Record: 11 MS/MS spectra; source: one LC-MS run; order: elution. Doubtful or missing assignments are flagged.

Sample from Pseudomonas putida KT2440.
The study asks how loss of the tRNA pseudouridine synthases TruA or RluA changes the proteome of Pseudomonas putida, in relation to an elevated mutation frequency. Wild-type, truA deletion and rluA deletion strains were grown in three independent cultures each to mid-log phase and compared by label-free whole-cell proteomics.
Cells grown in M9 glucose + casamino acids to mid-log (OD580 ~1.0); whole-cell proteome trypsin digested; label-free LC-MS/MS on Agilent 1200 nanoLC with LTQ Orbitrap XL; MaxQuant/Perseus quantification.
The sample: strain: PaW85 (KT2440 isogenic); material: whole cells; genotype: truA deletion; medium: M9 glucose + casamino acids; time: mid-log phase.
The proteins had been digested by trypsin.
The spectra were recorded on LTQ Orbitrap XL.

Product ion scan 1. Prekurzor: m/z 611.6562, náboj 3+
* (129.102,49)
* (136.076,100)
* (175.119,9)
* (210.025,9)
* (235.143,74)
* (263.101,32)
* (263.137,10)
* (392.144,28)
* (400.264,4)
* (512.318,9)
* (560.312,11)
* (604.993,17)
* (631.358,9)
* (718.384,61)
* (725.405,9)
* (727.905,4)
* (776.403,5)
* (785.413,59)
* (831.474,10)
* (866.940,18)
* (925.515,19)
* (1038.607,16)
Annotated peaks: [(400.26, "y3 +PRK"), (725.41, "y6 +SHT"), (925.52, "y8 +SL"), (1038.61, "y9 +L"), (727.91, "y13(2+)"), (785.41, "y14(2+) +D"), (866.94, "y15(2+) +Y"), (263.14, "b2 +VY"), (129.10, "y1-H2O"), (776.40, "y14-H2O(2+)"), (235.14, "a2"), (136.08, "Imm-Y")]
Candidate sequences:
#1 VYDSDTILSLSHTPRK as its M+1 isotope (0.90)
PTMs: none | Elemental formula: C80H130N22O27 | Calculated mass: 1830.9476 Da | Taxon: Pseudomonas putida

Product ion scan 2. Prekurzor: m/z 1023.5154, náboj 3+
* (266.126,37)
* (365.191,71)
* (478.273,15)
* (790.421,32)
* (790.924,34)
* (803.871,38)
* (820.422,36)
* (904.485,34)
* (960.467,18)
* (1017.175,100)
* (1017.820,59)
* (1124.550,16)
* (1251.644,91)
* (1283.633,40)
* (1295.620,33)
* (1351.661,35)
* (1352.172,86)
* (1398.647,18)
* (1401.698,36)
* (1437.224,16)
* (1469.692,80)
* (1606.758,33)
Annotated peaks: [(904.49, "y8"), (1283.63, "y11 +YTD"), (1398.65, "y12 +D"), (1469.69, "y13 +A"), (1606.76, "y14 +H"), (803.87, "y14(2+)"), (960.47, "y17(2+) +ANK"), (1351.66, "y24(2+)"), (266.13, "b3 +HGA"), (365.19, "b4 +V"), (478.27, "b5 +L"), (820.42, "b8 +ENV"), (790.42, "b15-H2O(2+)"), (790.92, "b15-NH3(2+)"), (1017.18, "prec-NH3(3+)"), (1352.17, "y24(2+) 13C")]
Candidate sequences:
#1 HGAVLENVVLDANKHADYTDVSLTQNSR as its M+2 isotope (0.65)
#2 HGAVLENVVLDAN(deam)KHADYTDVSLTQNSR as its M+1 isotope (0.20)
Either deamidation, or the instrument picked a heavier isotope.
Taxon: Pseudomonas putida

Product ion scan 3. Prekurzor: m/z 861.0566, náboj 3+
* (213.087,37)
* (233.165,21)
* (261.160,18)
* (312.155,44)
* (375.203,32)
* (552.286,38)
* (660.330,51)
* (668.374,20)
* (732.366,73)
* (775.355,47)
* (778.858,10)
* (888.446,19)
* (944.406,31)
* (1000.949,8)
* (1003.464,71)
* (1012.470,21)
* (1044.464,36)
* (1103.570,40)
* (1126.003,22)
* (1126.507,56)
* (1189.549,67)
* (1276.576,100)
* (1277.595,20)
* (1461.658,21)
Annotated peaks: [(732.37, "y6"), (778.86, "y13(2+)"), (944.41, "y16(2+) +SDE"), (1000.95, "y17(2+) +L"), (1044.46, "y18(2+) +S"), (1126.00, "y19(2+) +Y"), (1012.47, "y18-CH4SO(2+)"), (213.09, "b2-H2O"), (312.16, "b3-H2O"), (1126.51, "y19(2+) 13C")]
Candidate sequences:
#1 ETVYSLSDEPEHQAFDPIEAM(ox)R as its M+1 isotope (0.75)
#2 ETVYSLSDEPEHQAFDPLEAM(ox)R as its M+1 isotope (0.10)
I/L variants: identical fragment masses.

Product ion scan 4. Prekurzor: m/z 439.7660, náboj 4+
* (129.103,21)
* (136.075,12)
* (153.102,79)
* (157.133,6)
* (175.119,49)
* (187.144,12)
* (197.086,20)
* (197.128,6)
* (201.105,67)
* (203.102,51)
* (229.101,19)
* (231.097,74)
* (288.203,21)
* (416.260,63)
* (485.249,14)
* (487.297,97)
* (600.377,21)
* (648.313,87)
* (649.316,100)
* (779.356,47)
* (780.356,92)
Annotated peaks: [(175.12, "y1 +R"), (288.20, "y2 +L"), (416.26, "y3 +Q"), (487.30, "y4 +A"), (600.38, "y5 +L"), (231.10, "b2 +TE"), (203.10, "a2")]
Candidate sequences:
#1 TELTLKPGTLTLAQLR as its M+1 isotope (0.90)
PTMs: none | Elemental formula: C78H139N21O24 | Calculated mass: 1754.0302 Da | Taxon: Pseudomonas putida

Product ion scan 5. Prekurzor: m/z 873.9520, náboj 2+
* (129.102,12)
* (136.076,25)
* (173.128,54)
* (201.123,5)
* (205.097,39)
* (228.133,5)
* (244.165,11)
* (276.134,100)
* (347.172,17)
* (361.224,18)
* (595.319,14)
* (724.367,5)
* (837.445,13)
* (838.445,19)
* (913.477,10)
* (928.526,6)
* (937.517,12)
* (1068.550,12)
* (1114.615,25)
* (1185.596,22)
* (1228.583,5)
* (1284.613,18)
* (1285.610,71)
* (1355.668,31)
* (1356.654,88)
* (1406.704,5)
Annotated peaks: [(244.17, "y2 +PK"), (913.48, "y8"), (1185.60, "y11 +SNA"), (228.13, "b3 +AGV"), (129.10, "y1-H2O"), (838.45, "y7-H2O"), (136.08, "Imm-Y")]
Candidate sequences:
#1 AGVYGLSNAGLDTPWPK as its M+1 isotope (0.85)
PTMs: none | Elemental formula: C80H120N20O24 | Calculated mass: 1744.8784 Da | Taxon: Pseudomonas putida

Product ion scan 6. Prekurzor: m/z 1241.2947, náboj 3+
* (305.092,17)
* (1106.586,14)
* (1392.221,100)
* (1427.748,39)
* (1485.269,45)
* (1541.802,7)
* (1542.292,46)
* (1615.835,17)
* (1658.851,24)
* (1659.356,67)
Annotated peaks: [(1106.59, "y20(2+)"), (1392.22, "y25(2+)"), (1427.75, "y26(2+) +A"), (1485.27, "y27(2+) +D"), (1541.80, "y28(2+) +L"), (1658.85, "y30(2+) +SF"), (305.09, "b3 +SC(cam)G"), (1542.29, "y28(2+) 13C"), (1659.36, "y30(2+) 13C")]
Candidate sequences:
#1 SC(cam)GVSFLDAPTEMLPAALHYLGKPTDSTKKEDLK as its M+2 isotope (0.60)

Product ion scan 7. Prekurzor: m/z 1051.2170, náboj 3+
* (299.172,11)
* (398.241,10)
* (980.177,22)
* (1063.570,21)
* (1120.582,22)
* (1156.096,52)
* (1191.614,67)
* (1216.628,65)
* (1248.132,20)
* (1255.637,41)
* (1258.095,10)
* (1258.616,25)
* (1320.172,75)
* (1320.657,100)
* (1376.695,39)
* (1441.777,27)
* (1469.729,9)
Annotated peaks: [(1216.63, "y12"), (1441.78, "y14 +PK"), (1120.58, "y21(2+)"), (1156.10, "y22(2+) +A"), (1191.61, "y23(2+) +A"), (1255.64, "y24(2+) +Q"), (1320.17, "y25(2+) +E"), (1376.70, "y26(2+) +L"), (398.24, "b4"), (299.17, "int(LGQ)")]
Candidate sequences:
#1 VLGQLEQAADLFSHAQPKPMTSVDILAGGR as its M+2 isotope (0.85)
PTMs: none | Elemental formula: C138H225N39O43S | Calculated mass: 3148.6339 Da | Taxon: Pseudomonas putida

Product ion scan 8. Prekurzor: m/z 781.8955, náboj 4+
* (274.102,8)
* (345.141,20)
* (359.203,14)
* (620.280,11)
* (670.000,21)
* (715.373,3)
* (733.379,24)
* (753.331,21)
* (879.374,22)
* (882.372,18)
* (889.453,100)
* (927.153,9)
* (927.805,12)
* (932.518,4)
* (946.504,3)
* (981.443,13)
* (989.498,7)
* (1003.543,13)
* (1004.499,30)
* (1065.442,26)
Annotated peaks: [(733.38, "y7"), (932.52, "y9 +AK"), (1003.54, "y10 +A"), (946.50, "y18(2+)"), (889.45, "y25(3+)"), (927.15, "y26(3+) +L"), (345.14, "b4"), (715.37, "y7-H2O"), (274.10, "int(SGE)")]
Candidate sequences:
#1 ASGELPADFSEKAQAYINEVAAKGETIASR as its M+1 isotope (0.60)

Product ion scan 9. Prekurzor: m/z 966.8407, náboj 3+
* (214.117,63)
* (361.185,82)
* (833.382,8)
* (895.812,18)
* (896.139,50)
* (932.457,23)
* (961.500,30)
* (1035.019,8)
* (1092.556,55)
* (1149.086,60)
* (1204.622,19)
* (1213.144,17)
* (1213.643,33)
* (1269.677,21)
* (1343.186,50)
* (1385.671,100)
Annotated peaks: [(833.38, "y7"), (932.46, "y8 +V"), (1385.67, "y12"), (1035.02, "y19(2+)"), (1092.56, "y20(2+) +N(deam)"), (1149.09, "y21(2+) +L"), (1213.14, "y22(2+) +Q"), (1269.68, "y23(2+) +L"), (1343.19, "y24(2+) +F"), (214.12, "b2 +NV"), (361.19, "b3 +F"), (1204.62, "y22-NH3(2+)"), (1213.64, "y22(2+) 13C")]
Candidate sequences:
#1 NVFLQLN(deam)ADKIAGKPENIVENMINGR (0.75)

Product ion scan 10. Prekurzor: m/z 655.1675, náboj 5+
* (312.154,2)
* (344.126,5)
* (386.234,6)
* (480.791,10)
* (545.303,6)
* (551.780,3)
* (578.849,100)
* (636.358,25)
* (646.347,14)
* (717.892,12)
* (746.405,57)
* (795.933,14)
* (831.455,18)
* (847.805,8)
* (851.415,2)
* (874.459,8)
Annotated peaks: [(480.79, "y8(2+)"), (578.85, "y10(2+) +PV"), (386.23, "y10(3+)"), (636.36, "y11(2+) +D"), (717.89, "y12(2+) +Y"), (746.41, "y13(2+) +G"), (795.93, "y14(2+) +V"), (831.46, "y15(2+) +A"), (847.81, "y23(3+)"), (312.15, "b3-H2O")]
Candidate sequences:
#1 ELSLSLSPEALDKLIAVGYDPVYGARPLKR as its M+1 isotope (0.90)
PTMs: none | Elemental formula: C149H244N38O44 | Calculated mass: 3269.8024 Da | Taxon: Pseudomonas putida

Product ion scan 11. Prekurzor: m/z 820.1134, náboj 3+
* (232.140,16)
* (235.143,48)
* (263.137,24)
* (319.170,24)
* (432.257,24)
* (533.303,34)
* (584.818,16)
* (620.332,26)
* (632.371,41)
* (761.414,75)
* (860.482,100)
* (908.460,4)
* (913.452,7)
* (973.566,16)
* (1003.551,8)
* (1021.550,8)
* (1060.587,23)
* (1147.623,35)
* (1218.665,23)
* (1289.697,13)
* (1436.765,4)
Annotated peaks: [(232.14, "y2 +GR"), (319.17, "y3 +S"), (432.26, "y4 +I"), (533.30, "y5 +T"), (632.37, "y6 +V"), (761.41, "y7 +E"), (860.48, "y8 +V"), (973.57, "y9 +L"), (1060.59, "y10 +S"), (1147.62, "y11 +S"), (1218.67, "y12 +A"), (1289.70, "y13 +A"), (1436.77, "y14 +F"), (263.14, "b2 +VY"), (908.46, "b9"), (1021.55, "b10 +L"), (1003.55, "b10-H2O"), (235.14, "a2")]
Candidate sequences:
#1 VYSSASTVLLFAASSLVEVTISGR as its M+1 isotope (0.99)
PTMs: none | Elemental formula: C110H181N27O36 | Calculated mass: 2456.3163 Da | Taxon: Pseudomonas putida